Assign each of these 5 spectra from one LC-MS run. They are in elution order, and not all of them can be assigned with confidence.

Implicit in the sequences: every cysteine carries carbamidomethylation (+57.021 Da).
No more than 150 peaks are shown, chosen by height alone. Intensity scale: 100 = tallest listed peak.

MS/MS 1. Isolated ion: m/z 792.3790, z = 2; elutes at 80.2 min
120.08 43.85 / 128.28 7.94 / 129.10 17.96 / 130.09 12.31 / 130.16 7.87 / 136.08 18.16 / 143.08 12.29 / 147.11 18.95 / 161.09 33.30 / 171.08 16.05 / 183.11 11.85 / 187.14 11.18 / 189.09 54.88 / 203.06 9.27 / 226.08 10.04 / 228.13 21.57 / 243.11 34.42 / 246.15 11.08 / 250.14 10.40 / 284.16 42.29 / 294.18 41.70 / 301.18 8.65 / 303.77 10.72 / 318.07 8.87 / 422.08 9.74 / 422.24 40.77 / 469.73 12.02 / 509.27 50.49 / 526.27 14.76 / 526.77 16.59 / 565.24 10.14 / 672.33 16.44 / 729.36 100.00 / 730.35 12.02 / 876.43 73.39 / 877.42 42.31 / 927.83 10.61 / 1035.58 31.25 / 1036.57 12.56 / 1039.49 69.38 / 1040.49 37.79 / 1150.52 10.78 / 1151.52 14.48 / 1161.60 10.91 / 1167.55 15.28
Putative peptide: STLNQYFGYSGAFK with an M+1 precursor - 0.90
Elemental formula: C74H103N17O22
Cleavages seen: 10 of 13
Measured neutral mass: 1582.743 Da (M+1 peak)
Identified fragments:
120.08 → imm. F
129.10 → y1-H2O
130.09 → y1-NH3
136.08 → imm. Y
147.11 → y1
161.09 → a2
171.08 → b2-H2O
189.09 → b2
228.13 → internal LN
243.11 → internal NQ
284.16 → b3-H2O
294.18 → y2
422.24 → y4
509.27 → y5
526.27 → b5-H2O
672.33 → y6
729.36 → y7
876.43 → y8
877.42 → y8 isotope
1039.49 → y9
1040.49 → y9 isotope
1150.52 → y10-NH3
1151.52 → y10-NH3 isotope
1167.55 → y10

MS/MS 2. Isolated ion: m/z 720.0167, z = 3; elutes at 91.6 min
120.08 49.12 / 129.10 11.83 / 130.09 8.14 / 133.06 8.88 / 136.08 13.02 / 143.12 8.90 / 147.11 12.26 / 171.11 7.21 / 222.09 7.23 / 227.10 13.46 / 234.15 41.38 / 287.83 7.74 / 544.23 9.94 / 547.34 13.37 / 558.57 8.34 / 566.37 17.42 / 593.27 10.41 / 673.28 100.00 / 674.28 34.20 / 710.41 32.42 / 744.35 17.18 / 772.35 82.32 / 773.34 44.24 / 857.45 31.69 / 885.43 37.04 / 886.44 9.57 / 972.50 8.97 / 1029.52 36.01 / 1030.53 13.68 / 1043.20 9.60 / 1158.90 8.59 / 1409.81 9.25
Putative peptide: REEEEVLDQGDFYSLLSK with an M+1 precursor - 0.90
Elemental formula: C94H145N23O35
Cleavages seen: 10 of 17
Measured neutral mass: 2157.028 Da (M+1 peak)
Identified fragments:
120.08 → imm. F
129.10 → y1-H2O
130.09 → y1-NH3
136.08 → imm. Y
147.11 → y1
234.15 → y2
544.23 → b4
547.34 → y5
593.27 → b10^2
673.28 → b5
674.28 → b5 isotope
710.41 → y6
744.35 → a6
772.35 → b6
773.34 → b6 isotope
885.43 → b7
886.44 → b7 isotope
972.50 → y8
1029.52 → y9
1030.53 → y9 isotope

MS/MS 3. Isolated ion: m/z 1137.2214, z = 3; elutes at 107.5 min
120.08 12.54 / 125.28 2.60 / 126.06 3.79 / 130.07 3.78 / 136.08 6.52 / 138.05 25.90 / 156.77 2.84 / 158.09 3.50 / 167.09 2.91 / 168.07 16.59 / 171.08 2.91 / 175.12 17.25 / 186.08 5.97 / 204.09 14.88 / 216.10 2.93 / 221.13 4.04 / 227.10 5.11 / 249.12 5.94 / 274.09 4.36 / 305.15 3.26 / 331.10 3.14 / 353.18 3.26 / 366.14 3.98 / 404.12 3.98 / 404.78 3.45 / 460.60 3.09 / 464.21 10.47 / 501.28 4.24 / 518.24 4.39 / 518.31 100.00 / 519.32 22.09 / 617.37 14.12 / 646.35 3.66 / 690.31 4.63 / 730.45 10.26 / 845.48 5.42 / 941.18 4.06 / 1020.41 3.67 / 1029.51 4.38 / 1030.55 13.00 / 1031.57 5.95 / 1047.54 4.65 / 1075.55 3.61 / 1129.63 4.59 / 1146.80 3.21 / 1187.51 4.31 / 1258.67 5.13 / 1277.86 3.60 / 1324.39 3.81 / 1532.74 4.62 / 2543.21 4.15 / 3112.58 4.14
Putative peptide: FTSQPEPSSVYAGNNAILNCEVNADLVPFVR with an M+1 precursor - 0.80; FTSQPEPSSVYAGNN(deam)AILNCEVNADLVPFVR - 0.05; FTSQPEPSSVYAGN(deam)NAILNCEVNADLVPFVR - 0.05
Measured neutral mass: 3408.642 Da (M+1 peak)
Identified fragments for the leading candidate:
120.08 → imm. F
136.08 → imm. Y
158.09 → y1-NH3
175.12 → y1
216.10 → internal SQ
221.13 → a2
227.10 → internal PE
249.12 → b2
404.12 → internal NCE
464.21 → b4
501.28 → y4-NH3
518.31 → y4
617.37 → y5
690.31 → b6
730.45 → y6
845.48 → y7
1029.51 → y18^2
1030.55 → y9
1129.63 → y10
1258.67 → y11
1532.74 → y13

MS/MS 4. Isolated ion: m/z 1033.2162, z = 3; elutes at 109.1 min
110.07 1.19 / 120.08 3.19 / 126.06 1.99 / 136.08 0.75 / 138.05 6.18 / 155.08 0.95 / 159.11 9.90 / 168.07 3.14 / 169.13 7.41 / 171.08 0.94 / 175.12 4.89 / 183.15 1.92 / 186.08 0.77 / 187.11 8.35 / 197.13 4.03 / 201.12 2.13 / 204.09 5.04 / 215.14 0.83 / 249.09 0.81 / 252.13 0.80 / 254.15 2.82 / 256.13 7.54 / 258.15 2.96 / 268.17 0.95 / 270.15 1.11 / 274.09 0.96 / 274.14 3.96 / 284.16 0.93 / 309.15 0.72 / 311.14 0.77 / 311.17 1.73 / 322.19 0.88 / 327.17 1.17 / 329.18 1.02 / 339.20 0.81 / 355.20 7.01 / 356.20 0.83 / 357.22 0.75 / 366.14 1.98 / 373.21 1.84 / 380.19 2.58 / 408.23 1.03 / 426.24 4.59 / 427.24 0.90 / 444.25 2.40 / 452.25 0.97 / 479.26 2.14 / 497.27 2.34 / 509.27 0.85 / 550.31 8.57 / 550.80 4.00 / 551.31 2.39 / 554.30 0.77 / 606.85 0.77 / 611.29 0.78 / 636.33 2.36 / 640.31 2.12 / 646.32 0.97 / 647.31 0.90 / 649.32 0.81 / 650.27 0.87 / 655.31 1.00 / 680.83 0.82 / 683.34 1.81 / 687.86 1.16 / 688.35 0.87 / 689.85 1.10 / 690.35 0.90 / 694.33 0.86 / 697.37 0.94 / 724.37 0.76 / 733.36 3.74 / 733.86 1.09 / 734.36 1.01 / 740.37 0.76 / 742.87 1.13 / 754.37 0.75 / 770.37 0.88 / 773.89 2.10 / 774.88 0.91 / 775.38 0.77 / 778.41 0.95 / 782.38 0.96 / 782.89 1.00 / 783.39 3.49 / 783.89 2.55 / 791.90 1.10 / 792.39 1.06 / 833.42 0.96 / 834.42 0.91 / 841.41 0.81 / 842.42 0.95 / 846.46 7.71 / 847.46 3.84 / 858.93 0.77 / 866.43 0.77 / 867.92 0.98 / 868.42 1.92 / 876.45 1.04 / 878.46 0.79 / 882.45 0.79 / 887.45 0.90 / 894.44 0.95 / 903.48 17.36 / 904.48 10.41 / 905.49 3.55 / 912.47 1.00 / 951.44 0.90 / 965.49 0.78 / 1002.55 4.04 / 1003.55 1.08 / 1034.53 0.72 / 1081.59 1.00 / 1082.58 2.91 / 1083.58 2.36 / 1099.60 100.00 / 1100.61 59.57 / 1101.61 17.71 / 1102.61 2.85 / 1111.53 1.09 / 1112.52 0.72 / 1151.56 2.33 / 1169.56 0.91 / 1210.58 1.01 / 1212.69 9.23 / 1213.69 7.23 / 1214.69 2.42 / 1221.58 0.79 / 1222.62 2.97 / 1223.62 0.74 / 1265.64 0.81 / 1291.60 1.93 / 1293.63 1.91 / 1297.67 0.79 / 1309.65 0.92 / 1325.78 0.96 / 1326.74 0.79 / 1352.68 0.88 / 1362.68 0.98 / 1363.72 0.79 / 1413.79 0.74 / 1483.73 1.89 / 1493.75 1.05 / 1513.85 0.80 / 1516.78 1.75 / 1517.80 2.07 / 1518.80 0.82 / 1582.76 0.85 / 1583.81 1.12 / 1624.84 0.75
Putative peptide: SISVAAGESATLHCTVTSLIPVGPIQWFR - 0.90
Elemental formula: C139H221N37O41S
Error: +6.5 ppm
Cleavages seen: 11 of 28
Measured neutral mass: 3096.627 Da
Identified fragments:
110.07 → imm. H
120.08 → imm. F
155.08 → internal GP
159.11 → internal SV-CO
169.13 → internal PV-CO
175.12 → y1
187.11 → internal SV
197.13 → internal PV
201.12 → b2
215.14 → internal TL
254.15 → internal PVG
258.15 → internal SVA
268.17 → internal GPI
270.15 → b3-H2O
322.19 → y2
329.18 → internal SVAA
339.20 → internal PIQ
373.21 → internal SATL
452.25 → y7^2
550.31 → y9^2
550.80 → y9^2 isotope
551.31 → y9^2 2nd isotope
606.85 → y10^2
636.33 → y4
846.46 → y6
847.46 → y6 isotope
903.48 → y7
904.48 → y7 isotope
905.49 → y7 2nd isotope
1002.55 → y8
1003.55 → y8 isotope
1082.58 → y9-NH3
1083.58 → y9-NH3 isotope
1099.60 → y9
1100.61 → y9 isotope
1101.61 → y9 2nd isotope
1102.61 → y9 3rd isotope
1212.69 → y10
1213.69 → y10 isotope
1325.78 → y11
1513.85 → y13

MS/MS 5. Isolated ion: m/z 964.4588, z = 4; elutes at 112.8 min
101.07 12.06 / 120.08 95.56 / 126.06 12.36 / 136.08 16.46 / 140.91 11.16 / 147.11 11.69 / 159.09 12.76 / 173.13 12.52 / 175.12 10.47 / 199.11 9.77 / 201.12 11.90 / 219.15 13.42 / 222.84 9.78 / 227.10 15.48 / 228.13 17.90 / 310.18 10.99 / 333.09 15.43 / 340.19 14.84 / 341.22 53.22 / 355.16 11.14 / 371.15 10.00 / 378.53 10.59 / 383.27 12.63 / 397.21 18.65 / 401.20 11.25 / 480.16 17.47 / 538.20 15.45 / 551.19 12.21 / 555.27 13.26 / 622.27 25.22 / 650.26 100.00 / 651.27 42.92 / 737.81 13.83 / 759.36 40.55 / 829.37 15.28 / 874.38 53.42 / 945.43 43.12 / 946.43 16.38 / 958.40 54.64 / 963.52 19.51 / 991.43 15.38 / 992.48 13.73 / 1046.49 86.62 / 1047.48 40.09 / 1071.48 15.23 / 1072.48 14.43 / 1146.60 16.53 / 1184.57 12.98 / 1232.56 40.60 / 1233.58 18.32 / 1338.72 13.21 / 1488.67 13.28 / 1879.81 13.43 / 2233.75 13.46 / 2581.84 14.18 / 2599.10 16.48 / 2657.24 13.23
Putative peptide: FCGDAVPGSISSEGNELLVQFVSDLSVTADGFSASYK with an M+1 precursor - 0.90
Elemental formula: C169H257N41O60S
Cleavages seen: 12 of 36
Measured neutral mass: 3853.806 Da (M+1 peak)
Identified fragments:
101.07 → imm. Q
120.08 → imm. F
136.08 → imm. Y
147.11 → y1
173.13 → internal SI-CO
199.11 → y3^2
201.12 → internal SI
228.13 → internal VQ
310.18 → y2
333.09 → internal CGD
341.22 → internal LVQ
397.21 → y3
480.16 → b4
551.19 → b5
555.27 → y5
622.27 → a6
650.26 → b6
759.36 → y7
874.38 → y8
945.43 → y9
946.43 → y9 isotope
1046.49 → y10
1232.56 → y12

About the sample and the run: The sample analysed here came from Homo sapiens. The sample: material: cerebrospinal fluid; method: label-free nanoLC-MS/MS, Q Exactive DDA Top12. MS2 fragmentation method: HCD.